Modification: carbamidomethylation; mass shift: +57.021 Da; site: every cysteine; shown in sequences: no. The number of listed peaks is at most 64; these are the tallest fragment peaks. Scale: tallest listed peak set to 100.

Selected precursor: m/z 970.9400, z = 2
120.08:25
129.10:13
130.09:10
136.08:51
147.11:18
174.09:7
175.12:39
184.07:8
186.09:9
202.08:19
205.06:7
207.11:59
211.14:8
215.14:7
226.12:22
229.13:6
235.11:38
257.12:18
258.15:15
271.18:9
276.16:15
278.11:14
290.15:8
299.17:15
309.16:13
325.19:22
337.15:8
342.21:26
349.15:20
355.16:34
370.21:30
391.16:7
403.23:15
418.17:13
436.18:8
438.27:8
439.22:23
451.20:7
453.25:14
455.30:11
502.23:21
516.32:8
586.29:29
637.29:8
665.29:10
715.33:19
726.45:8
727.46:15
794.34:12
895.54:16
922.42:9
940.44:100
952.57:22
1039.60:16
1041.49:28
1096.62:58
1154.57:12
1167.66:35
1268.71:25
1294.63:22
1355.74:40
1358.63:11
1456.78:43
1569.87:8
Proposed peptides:
  AYNSFGM(ox)LTPQEFYEK	99%
Elemental formula: C89H125N19O28S
Calculated mass: 1939.8662 Da
Measured neutral mass: 1939.865 Da
Order taken from the database: A1-Y2, G6-M7, P10-Q11
Assignments: 120.08 -> immonium F, 129.10 -> y1-H2O, 130.09 -> y1-NH3, 136.08 -> immonium Y, 147.11 -> y1, 207.11 -> a2, 235.11 -> b2, 258.15 -> y2-H2O, 276.16 -> y2, 337.15 -> int PQE-H2O, 349.15 -> b3, 355.16 -> int PQE, 418.17 -> b4-H2O, 436.18 -> b4, 439.22 -> y3, 502.23 -> int PQEF, 586.29 -> y4, 665.29 -> int PQEFY, 715.33 -> y5, 794.34 -> int PQEFYE, 940.44 -> y7, 1041.49 -> y8, 1154.57 -> y9, 1294.63 -> y11-CH4SO, 1358.63 -> y11

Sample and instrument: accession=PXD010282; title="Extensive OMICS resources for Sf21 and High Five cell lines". The study covers Spodoptera frugiperda and Trichoplusia ni. Recorded for this sample: strain: Sf21; material: cells; extract: tryptic peptides, high pH reversed-phase prefractionated; method: MaxQuant Andromeda peak list, HCD FTMS. Proteolysis: trypsin. Where isotope peaks gave a fragment's charge, it was converted to its singly charged m/z.